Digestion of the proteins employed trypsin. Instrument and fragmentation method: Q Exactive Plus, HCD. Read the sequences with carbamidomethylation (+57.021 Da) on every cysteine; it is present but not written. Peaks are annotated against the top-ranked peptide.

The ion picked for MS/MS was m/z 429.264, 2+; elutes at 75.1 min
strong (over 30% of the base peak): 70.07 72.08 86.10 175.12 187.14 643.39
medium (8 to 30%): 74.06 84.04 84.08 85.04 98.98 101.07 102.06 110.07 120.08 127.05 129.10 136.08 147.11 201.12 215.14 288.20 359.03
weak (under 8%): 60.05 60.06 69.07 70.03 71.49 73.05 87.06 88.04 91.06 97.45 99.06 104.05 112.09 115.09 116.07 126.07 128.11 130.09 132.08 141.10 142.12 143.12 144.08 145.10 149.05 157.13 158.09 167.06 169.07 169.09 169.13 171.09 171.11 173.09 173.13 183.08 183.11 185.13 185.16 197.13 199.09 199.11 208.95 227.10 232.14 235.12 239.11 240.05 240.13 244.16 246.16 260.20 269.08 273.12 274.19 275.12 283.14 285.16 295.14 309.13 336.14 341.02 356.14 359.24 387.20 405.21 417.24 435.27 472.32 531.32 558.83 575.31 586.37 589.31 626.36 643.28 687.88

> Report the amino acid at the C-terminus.
The residue is arginine (R).

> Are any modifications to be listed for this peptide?
No, there is none to report.

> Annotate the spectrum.
  175.12 y1+
  246.16 y2+
  359.24 y3+
  472.32 y4+
  586.37 y5+
  643.39 y6+
  215.14 b2+
  158.09 y1-NH3+
  626.36 y6-NH3+
  197.13 b2-H2O+
  74.06 a1+
  187.14 a2+
  244.16 a3+
  285.16 internal IGN
  86.10 imm(L/I)
  87.06 imm(N)
  112.09 imm(R-NH3)

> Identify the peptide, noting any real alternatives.
TIGNLIAR 99%

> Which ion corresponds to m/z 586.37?
The annotation at m/z 586.37 is y5+, which stands for the last 5 residues (NLIAR), charge 1+.

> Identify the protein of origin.
Serine/threonine-protein phosphatase 6 regulatory subunit 2 (Ppp6r2, Q8R3Q2), residues 127 to 134.

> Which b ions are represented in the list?
b2.

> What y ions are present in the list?
y1, y2, y3, y4, y5 and y6.